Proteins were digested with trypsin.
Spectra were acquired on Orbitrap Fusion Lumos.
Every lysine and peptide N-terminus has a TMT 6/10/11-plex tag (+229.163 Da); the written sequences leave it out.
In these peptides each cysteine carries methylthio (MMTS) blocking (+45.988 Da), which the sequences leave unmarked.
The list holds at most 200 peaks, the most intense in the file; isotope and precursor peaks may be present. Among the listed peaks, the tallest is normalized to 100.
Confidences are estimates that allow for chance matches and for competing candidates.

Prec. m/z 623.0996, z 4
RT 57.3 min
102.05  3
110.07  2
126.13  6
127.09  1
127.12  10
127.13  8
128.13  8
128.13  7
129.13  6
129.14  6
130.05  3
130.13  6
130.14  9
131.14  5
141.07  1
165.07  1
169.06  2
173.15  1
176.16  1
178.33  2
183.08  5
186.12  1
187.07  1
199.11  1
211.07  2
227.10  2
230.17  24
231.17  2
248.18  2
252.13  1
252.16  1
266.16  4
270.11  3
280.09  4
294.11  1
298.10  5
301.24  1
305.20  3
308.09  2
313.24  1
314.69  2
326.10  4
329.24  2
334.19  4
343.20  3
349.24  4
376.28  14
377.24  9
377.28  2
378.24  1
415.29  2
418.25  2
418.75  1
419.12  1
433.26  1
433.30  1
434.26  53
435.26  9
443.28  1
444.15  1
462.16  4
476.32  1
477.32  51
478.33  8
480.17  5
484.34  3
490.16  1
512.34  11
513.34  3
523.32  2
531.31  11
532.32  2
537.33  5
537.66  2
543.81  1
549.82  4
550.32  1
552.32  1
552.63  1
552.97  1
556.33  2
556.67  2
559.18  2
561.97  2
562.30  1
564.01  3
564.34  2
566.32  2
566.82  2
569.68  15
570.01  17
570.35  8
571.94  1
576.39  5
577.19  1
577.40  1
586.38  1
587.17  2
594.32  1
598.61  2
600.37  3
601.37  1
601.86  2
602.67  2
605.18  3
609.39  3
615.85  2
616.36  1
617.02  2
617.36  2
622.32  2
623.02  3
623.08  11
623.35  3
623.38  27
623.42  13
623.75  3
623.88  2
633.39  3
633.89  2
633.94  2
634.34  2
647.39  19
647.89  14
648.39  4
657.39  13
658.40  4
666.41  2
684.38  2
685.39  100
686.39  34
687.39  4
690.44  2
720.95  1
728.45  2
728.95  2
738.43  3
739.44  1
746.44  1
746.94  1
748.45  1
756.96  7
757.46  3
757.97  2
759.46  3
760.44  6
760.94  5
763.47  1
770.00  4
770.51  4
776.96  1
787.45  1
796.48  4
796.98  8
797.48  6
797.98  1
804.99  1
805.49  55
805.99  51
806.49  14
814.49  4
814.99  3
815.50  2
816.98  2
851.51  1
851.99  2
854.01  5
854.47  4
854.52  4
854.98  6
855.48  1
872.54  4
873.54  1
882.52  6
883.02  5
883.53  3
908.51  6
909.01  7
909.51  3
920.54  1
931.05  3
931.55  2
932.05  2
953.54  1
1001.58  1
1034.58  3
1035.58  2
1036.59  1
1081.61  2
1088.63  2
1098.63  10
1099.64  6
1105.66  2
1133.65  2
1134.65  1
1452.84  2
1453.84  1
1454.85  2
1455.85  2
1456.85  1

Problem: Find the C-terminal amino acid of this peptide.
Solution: Residue: lysine (K).

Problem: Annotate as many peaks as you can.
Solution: b5 (685.39); y11-98(2+) (805.49); b2 (434.26); y2 (477.32); y11-98(2+) M+1 (805.99); b5 M+1 (686.39); intact tag (230.17); b9(2+) (647.39); y11-98(2+) M+2 (806.49); y1 (376.28); b9(2+) M+1 (647.89); a5 (657.39); int. PGK (512.34); b3 (531.31); reporter ion (127.12); y8-98 (1098.63); b2 M+1 (435.26); reporter ion (130.14); b1 (377.24); reporter ion (127.13); reporter ion (128.13); y2 M+1 (478.33); reporter ion (128.13); y10-98(2+) (756.96); b14-98(2+) M+1 (909.01); reporter ion (126.13); reporter ion (130.13); reporter ion (129.14); reporter ion (129.13); y8-98 M+1 (1099.64); y13-98(2+) (882.52); b11(2+) (760.44); b14-98(2+) (908.51); y11(2+) M+1 (854.98); y3 (576.39); y12-98(2+) (854.01); y13-98(2+) M+1 (883.02); b11(2+) M+1 (760.94); reporter ion (131.14); y11(2+) (854.47); a5 M+1 (658.40); b9(2+) M+2 (648.39); y8-98(2+) (549.82); y12-98(2+) M+1 (854.52); y6-98 (872.54); b5 M+2 (687.39); a1 (349.24); y10-98(2+) M+1 (757.46); imm E (102.05); int. PGK M+1 (513.34); int. PGKPE (738.43); int. PPGK (609.39); y5-98 (759.46); y14-98(2+) (931.05); y13-98(2+) M+2 (883.53); b14-98(2+) M+2 (909.51); y4 (690.44); y9-98(2+) (728.45); y14-98(2+) M+1 (931.55); int. PE (227.10); b3 M+1 (532.32); int. GK (415.29); intact tag M+1 (231.17); y1 M+1 (377.28); y14-98(2+) M+2 (932.05); b12(2+) (816.98); p-98(4+) (598.61); y9-98(2+) M+1 (728.95); y10-98(2+) M+2 (757.97); b1 M+1 (378.24); int. PGKPEI (851.51); int. PGKPE M+1 (739.44); y8-98(2+) M+1 (550.32); int. PGPPGK (763.47); y11(2+) M+2 (855.48); y3 M+1 (577.40); y6-98 M+1 (873.54); int. GPP (252.13); y7-98 (1001.58); int. PE-28 (199.11)

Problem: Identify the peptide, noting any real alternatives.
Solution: FGPPGPPGKPEIS(+79.97)NVTK (99%)

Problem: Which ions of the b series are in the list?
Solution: b1, b2, b3, b5, b9, b11 and b12.

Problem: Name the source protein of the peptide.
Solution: Titin (Ttn, A2ASS6), residues 22358 to 22374.

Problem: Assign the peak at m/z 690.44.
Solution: Identity of m/z 690.44: y4 - the last 4 residues (NVTK), charge 1+.

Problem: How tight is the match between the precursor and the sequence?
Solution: m/z (calc) = 623.0998; error = -0.3 ppm.